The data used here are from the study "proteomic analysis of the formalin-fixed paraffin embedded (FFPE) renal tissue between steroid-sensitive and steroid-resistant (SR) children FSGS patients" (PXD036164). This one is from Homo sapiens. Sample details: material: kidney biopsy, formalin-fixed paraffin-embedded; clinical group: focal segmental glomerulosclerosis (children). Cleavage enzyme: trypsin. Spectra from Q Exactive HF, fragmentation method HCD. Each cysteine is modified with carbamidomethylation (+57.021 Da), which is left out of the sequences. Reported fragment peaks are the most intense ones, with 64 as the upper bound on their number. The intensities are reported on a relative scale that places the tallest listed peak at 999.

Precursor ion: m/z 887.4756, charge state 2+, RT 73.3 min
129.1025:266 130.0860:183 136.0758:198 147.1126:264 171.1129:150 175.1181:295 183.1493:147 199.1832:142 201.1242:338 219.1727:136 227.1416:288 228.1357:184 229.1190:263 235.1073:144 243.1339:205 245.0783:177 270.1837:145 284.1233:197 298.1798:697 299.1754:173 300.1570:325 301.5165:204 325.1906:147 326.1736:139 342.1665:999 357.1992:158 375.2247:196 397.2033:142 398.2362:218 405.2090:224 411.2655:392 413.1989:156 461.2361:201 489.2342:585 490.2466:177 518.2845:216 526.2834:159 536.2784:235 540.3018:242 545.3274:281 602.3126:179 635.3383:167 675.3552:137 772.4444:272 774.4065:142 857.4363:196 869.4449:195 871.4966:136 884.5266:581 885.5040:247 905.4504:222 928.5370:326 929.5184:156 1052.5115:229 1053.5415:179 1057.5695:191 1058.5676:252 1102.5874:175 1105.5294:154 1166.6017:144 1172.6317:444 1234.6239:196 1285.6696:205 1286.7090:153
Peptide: [Formyl]-VVDFIDEGVNIGLEVK (high, 90%)
PTMs: formylation on the N-terminus
Elemental formula: C80H128N18O27
Precursor error: +9.6 ppm
Intensity explained: 37%
Bond coverage: 10 of 15
Source protein: Serine hydroxymethyltransferase, mitochondrial (SHMT2, P34897)
Measured neutral mass: 1772.937 Da
Order taken from the database: V1-V2, G8-V9, N10-I11, G12-L13, E14-V15
Fragment assignments: y(1)-H2O at 129.10, y(1)-NH3 at 130.09, y(1) at 147.11, b(2) at 227.14, internal GLE at 300.16, b(3) at 342.17, y(3) at 375.22, internal NIGL at 398.24, a(4) at 461.24, b(4) at 489.23, y(5) at 545.33, b(5) at 602.31, y(7) at 772.44, y(14)^2+ at 774.41, y(9) at 928.54, y(10) at 1057.57, y(10) isotope at 1058.57, y(11) at 1172.63